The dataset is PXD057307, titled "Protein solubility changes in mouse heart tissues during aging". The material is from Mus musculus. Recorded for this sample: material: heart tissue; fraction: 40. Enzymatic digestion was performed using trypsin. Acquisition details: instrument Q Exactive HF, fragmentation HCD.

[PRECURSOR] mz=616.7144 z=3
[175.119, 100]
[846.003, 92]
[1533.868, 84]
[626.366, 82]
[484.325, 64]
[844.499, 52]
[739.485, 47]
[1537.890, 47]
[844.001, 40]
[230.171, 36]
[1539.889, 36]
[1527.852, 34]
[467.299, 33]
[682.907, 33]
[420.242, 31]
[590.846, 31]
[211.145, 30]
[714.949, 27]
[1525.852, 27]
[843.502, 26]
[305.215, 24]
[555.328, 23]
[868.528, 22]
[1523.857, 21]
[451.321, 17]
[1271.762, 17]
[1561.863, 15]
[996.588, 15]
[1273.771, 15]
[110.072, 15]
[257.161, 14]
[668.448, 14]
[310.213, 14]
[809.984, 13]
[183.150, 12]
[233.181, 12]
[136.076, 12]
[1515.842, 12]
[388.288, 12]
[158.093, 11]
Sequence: [TMTpro]-DK[TMTpro]QEAAIPLVR
How sure: 99%
Modified residues: a TMTpro tag on the N-terminus and a TMTpro tag on K2; Precursor error: +4.8 ppm; Explained intensity: 50%; Cleavages seen: 8 of 10; Precursor neutral mass: 1847.121 Da
Marked peaks: 175.119 is y(1), 626.366 is b(6)(2+), 484.325 is y(4), 739.485 is y(7), 467.299 is y(4)-17, 682.907 is b(7)(2+), 420.242 is b(1), 590.846 is b(5)(2+), 211.145 is internal IP, 714.949 is y(10)(2+), 305.215 is tag ion, 555.328 is b(4)(2+), 868.528 is y(8), 996.588 is y(9), 257.161 is y(2)-17, 668.448 is y(6), 310.213 is internal PLV, 183.150 is internal IP-28, 158.093 is y(1)-17